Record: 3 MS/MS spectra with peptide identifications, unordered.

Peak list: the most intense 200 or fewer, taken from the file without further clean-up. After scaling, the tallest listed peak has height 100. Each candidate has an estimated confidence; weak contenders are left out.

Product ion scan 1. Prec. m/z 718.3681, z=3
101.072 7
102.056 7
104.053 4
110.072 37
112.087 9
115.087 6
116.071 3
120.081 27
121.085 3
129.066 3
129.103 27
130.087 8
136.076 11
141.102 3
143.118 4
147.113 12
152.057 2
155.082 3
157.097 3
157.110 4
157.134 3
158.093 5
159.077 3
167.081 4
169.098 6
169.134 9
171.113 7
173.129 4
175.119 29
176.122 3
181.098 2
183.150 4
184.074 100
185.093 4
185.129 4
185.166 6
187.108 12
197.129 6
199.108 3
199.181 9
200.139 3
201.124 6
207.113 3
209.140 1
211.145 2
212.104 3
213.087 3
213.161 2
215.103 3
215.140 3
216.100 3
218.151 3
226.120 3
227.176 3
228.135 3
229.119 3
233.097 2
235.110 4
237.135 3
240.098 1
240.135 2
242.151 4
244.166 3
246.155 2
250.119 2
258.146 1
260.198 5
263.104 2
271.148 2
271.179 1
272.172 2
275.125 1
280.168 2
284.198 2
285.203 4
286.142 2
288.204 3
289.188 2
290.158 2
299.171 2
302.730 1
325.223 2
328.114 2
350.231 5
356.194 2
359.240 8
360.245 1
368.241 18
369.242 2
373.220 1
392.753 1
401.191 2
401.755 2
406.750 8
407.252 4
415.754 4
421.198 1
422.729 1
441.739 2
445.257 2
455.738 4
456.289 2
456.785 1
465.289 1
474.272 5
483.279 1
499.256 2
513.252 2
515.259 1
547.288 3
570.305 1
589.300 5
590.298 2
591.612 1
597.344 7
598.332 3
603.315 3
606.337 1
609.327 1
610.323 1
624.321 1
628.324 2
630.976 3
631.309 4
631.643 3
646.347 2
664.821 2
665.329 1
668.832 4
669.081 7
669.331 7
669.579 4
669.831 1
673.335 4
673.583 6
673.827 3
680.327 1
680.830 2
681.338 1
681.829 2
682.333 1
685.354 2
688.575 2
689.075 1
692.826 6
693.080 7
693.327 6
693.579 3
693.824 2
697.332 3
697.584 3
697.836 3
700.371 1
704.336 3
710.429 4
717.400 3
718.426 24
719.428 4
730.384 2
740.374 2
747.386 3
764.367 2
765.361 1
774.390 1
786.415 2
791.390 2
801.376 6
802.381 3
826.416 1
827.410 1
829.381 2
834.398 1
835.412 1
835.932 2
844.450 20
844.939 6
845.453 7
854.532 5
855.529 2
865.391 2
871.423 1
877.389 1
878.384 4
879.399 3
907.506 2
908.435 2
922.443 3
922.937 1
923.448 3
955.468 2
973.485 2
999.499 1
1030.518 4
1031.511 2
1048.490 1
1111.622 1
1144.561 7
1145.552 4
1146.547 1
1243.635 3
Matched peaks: 110.072 immonium H | 175.119 y1+ | 844.450 y8+ | 368.241 b3-H3PO4+ | 112.087 immonium R-NH3 | 406.750 b7-H3PO4++ | 1144.561 y11+ | 102.056 immonium E | 845.453 y8+ 13C | 158.093 y1-NH3+ | 407.252 b7-H3PO4++ 13C | 157.110 y1-H2O+ | 455.738 b7++ | 285.203 b2+ | 1030.518 y10+ | 1243.635 y12+ | 547.288 y5+ | 176.122 y1+ 13C | 730.384 y7-NH3+ | 445.257 int PPIH | 646.347 y6+ | 286.142 int SPT | 369.242 b3-H3PO4+ 13C | 835.932 y16-NH3++ | 973.485 y9+ | 356.194 y3-NH3+ | 456.289 b8-H3PO4++ | 373.220 y3+ | 465.289 b4-H3PO4+ | 422.729 y8++ | 606.337 b11-H3PO4++
Candidate peptides:
#1 RKT(ph)PPIHVNGEPTVSSPTR (0.99)

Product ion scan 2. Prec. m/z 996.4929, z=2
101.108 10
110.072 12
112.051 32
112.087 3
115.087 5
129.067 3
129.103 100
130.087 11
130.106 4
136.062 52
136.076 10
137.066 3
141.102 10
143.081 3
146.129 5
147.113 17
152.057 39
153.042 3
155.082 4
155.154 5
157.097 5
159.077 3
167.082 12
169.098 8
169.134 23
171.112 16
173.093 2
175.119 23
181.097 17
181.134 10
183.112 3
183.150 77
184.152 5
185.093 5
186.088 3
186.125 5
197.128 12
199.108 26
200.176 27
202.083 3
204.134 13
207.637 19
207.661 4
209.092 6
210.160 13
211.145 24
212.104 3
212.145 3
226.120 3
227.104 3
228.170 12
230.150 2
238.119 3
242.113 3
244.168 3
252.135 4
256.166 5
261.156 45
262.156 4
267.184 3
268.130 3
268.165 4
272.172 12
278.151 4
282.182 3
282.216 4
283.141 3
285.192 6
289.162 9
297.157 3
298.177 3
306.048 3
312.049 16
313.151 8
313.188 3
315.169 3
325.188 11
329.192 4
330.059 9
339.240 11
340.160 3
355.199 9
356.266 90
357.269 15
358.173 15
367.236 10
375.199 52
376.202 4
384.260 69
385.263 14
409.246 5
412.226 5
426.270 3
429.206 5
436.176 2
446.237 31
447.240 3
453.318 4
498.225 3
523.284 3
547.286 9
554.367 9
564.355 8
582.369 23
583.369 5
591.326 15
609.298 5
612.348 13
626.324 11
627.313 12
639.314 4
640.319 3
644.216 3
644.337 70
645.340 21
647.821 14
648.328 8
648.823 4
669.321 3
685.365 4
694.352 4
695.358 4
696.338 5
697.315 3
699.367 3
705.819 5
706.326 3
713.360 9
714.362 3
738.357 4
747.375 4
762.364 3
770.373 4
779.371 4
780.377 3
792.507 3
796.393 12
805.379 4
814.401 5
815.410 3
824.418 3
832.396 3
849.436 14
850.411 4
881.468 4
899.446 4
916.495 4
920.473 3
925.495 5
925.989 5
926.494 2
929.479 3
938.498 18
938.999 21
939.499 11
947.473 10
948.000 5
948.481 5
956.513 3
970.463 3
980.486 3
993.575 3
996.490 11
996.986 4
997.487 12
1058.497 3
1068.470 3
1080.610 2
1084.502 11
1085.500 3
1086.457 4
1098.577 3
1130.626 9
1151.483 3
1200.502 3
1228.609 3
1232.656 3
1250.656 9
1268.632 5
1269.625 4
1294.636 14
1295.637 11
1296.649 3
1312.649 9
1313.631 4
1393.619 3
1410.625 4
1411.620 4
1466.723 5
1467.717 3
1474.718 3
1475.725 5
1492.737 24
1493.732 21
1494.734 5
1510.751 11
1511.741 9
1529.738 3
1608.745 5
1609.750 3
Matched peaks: 129.103 y1-H2O+ | 356.266 a4+ | 644.337 y7+ | 384.260 b4+ | 375.199 y4+ | 261.156 y3+ | 446.237 y5+ | 200.176 a2+ | 211.145 b2-NH3+ | 582.369 b6+ | 645.340 y7+ 13C | 147.113 y1+ | 358.173 y4-NH3+ | 591.326 b12++ | 357.269 a4+ 13C | 385.263 b4+ 13C | 204.134 y2+ | 210.160 b2-H2O+ | 627.313 y7-NH3+ | 228.170 b2+ | 996.490 precursor++ | 325.188 int PIN | 130.087 y1-NH3+ | 1510.751 y16-H3PO4+ | 626.324 y7-H2O+ | 367.236 b4-NH3+ | 101.108 a1+ | 554.367 a6+ | 1312.649 y14-H3PO4+ | 547.286 y6+ | 713.360 y8-H3PO4+ | 355.199 int GVPT | 564.355 b6-H2O+ | 285.192 b3+ | 256.166 int VGV | 705.819 y14++ | 814.401 y9-H3PO4+ | 186.125 y2-H2O+ | 409.246 int PTPI | 429.206 y5-NH3+ | 1608.745 y16+ | 583.369 b6+ 13C | 1410.625 y14+ | 1411.620 y14+ 13C | 268.165 b3-NH3+ | 996.986 precursor++ 13C | 1086.457 y11+ | 130.106 y1-H2O+ 13C | 376.202 y4+ 13C | 1529.738 b15-NH3+ | 447.240 y5+ 13C | 1609.750 y16+ 13C | 706.326 y14++ 13C | 523.284 int PTPIN | 815.410 y9-H3PO4+ 13C | 1200.502 y12+ | 298.177 int VPT | 267.184 b3-H2O+ | 315.169 int INS | 792.507 b8+ | 993.575 b10+ | 1393.619 y14-NH3+ | 297.157 int INS-H2O | 714.362 y8-H3PO4+ 13C | 697.315 y14-NH3++ | 1080.610 b11+
Candidate peptides:
#1 KVGVPTPINSSTS(ph)PTANGGK (0.85)

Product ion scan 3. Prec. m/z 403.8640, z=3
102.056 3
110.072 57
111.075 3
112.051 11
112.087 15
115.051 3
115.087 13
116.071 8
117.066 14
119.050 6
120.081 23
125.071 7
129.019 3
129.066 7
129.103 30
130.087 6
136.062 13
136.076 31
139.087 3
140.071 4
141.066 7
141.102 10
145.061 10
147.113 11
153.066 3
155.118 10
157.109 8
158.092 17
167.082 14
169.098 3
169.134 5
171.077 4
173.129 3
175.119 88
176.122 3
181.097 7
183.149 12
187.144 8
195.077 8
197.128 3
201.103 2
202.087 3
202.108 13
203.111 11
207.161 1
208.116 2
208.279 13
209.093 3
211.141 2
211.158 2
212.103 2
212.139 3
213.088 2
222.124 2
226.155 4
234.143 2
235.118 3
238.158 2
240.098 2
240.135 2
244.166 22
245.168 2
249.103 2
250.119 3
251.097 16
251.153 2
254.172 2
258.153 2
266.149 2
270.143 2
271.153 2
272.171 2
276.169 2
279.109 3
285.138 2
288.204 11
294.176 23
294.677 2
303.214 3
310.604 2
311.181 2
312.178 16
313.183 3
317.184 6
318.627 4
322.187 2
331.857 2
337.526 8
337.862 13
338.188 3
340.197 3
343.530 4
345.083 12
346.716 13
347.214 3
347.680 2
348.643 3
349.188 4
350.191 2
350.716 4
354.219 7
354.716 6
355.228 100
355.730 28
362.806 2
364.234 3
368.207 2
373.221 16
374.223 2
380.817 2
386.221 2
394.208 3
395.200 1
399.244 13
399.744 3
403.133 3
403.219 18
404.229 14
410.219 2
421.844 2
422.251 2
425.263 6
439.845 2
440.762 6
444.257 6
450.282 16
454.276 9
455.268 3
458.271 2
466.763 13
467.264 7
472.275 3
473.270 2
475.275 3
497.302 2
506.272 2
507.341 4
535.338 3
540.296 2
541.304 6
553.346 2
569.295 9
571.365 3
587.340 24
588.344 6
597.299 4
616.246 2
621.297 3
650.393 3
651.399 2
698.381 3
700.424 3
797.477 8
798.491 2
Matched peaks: 175.119 y1+ | 110.072 immonium H | 587.340 y4+ | 294.176 y4++ | 120.081 immonium F | 158.092 y1-NH3+ | 450.282 y3+ | 112.087 immonium R-NH3 | 117.066 a2+ | 399.244 y6++ | 145.061 b2+ | 797.477 y6+ | 157.109 y1-H2O+ | 588.344 y4+ 13C | 440.762 y7-H3PO4++ | 350.716 y5++ | 303.214 y2+ | 176.122 y1+ 13C | 700.424 y5+ | 111.075 immonium H 13C | 399.744 y6++ 13C | 294.677 y4++ 13C
Candidate peptides:
#1 GSST(ph)PLHFKR (0.95)

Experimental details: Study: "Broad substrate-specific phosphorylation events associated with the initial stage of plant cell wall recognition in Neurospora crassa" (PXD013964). Species of origin: Neurospora crassa. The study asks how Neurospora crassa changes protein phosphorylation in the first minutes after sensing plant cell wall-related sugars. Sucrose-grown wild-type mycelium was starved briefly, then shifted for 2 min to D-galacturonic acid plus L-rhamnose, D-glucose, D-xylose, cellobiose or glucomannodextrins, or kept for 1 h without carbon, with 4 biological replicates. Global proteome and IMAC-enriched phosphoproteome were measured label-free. Experimental condition: strain: FGSC 2489; genotype: wild type; medium: Vogel's salts, pre-grown on 2% sucrose; treatment: D-galacturonic acid + L-rhamnose; dose: 1 mM each; time: 2 minute; extract: IMAC phosphopeptide enrichment. The digesting enzyme was trypsin. Which instrument? Q Exactive.